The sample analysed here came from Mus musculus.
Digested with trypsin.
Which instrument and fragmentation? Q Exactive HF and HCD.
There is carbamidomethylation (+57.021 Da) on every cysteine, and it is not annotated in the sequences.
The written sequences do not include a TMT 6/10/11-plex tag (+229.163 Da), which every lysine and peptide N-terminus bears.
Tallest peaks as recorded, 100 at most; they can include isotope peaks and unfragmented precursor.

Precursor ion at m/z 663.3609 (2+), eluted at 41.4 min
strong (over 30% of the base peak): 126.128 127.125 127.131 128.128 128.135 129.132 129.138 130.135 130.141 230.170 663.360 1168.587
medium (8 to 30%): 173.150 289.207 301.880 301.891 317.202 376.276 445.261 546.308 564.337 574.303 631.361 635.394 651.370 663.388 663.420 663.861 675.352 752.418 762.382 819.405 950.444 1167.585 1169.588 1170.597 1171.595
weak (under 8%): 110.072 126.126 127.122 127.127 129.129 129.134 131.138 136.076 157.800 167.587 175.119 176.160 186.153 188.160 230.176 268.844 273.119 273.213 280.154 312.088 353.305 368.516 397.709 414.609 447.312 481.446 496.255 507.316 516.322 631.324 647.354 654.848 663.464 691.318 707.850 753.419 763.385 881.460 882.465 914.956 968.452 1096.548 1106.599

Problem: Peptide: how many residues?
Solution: Number of residues: 8.

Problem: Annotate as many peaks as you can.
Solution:
128.128	tag reporter
130.141	tag reporter
663.360	prec++
127.131	tag reporter
130.135	tag reporter
230.170	whole tag
129.138	tag reporter
129.132	tag reporter
126.128	tag reporter
128.135	tag reporter
127.125	tag reporter
574.303	b3+
376.276	y1+
317.202	b1+
752.418	y5+
445.261	b2+
651.370	y4+
819.405	b6+
564.337	y3+
675.352	b4+
950.444	b7+
289.207	a1+
762.382	b5+
546.308	a3+
507.316	y2+
881.460	y6+
129.134	tag reporter
127.127	tag reporter
654.848	prec-NH3++
496.255	y7-H2O++
753.419	y5+ isotope
647.354	a4+
129.129	tag reporter
131.138	tag reporter
763.385	b5+ isotope
882.465	y6+ isotope
127.122	tag reporter
126.126	tag reporter

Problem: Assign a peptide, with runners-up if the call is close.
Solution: SQETSGMK, very high

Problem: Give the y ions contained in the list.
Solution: y1, y2, y3, y4, y5 and y6.